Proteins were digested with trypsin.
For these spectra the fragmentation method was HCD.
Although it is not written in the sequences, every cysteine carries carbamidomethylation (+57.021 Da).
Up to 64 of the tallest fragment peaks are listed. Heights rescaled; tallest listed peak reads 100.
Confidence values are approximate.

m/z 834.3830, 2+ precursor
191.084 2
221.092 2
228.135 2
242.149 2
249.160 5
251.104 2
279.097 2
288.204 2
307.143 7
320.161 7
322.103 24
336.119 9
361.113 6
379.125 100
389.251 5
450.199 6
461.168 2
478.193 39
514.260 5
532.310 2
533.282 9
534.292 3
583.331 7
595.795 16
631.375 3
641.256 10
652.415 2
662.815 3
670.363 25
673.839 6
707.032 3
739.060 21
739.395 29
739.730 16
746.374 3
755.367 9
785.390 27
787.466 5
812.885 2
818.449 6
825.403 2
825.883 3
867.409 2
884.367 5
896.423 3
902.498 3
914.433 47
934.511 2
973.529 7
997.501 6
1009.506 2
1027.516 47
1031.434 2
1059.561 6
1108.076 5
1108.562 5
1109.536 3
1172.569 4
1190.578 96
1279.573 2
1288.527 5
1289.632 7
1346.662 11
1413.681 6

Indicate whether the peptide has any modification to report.
Yes, the peptide bears carbamylation on the N-terminus.

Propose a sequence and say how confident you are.
(carb)-DYGVYLEDSGHTLR
Match confidence: secure, 99%
Not ruled out: n/a

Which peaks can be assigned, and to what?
[(288.204, "y2"), (389.251, "y3"), (583.331, "y5"), (670.363, "y6"), (785.390, "y7"), (914.433, "y8"), (1027.516, "y9"), (514.260, "y9^2"), (1190.578, "y10"), (595.795, "y10^2"), (1346.662, "y12"), (673.839, "y12^2"), (755.367, "y13^2"), (322.103, "b2"), (379.125, "b3"), (478.193, "b4"), (641.256, "b5"), (896.423, "y8-H2O"), (1009.506, "y9-H2O"), (1172.569, "y10-H2O"), (361.113, "b3-H2O"), (450.199, "a4"), (221.092, "internal-YG"), (320.161, "internal-YGV")]

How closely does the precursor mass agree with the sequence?
Compared with the calculated m/z (834.3866), the error amounts to -4.4 ppm.